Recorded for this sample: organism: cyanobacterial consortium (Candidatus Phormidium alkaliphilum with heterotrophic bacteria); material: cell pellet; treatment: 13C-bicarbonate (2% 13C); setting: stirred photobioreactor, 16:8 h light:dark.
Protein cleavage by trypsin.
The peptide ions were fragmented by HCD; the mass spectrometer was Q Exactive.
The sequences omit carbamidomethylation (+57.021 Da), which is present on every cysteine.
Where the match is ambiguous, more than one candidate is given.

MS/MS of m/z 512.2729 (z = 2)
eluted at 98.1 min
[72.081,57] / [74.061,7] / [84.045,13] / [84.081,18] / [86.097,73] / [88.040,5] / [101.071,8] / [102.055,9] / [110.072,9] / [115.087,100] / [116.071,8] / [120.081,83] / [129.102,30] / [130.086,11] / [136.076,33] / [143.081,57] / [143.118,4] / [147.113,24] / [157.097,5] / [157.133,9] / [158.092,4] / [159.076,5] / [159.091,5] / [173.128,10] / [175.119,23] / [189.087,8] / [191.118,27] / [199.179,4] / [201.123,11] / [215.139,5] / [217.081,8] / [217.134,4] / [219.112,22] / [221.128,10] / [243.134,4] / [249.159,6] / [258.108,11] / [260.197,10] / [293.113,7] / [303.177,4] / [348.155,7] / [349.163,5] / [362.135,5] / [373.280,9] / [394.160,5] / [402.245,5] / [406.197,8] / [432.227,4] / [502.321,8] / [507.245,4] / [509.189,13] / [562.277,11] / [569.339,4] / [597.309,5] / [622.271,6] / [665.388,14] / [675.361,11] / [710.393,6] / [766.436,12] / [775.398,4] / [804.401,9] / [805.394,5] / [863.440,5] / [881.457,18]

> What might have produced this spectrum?
AADTYELLK
Match probability: 0.99

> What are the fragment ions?
74.061: imm(T), 84.045: imm(E-H2O), 84.081: imm(K-NH3), 86.097: imm(L/I), 88.040: imm(D), 102.055: imm(E), 115.087: a2, 129.102: y1-H2O, 130.086: y1-NH3, 136.076: imm(Y), 143.081: b2, 147.113: y1, 189.087: int(DT-CO), 215.139: int(EL-CO), 217.081: int(DT), 243.134: int(EL), 258.108: b3, 260.197: y2, 293.113: int(YE), 373.280: y3, 394.160: int(TYE), 406.197: int(YEL), 432.227: y7-H2O²⁺, 502.321: y4, 507.245: int(TYEL), 509.189: int(DTYE), 665.388: y5, 766.436: y6, 863.440: y7-H2O, 881.457: y7

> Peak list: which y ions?
y1, y2, y3, y4, y5, y6 and y7.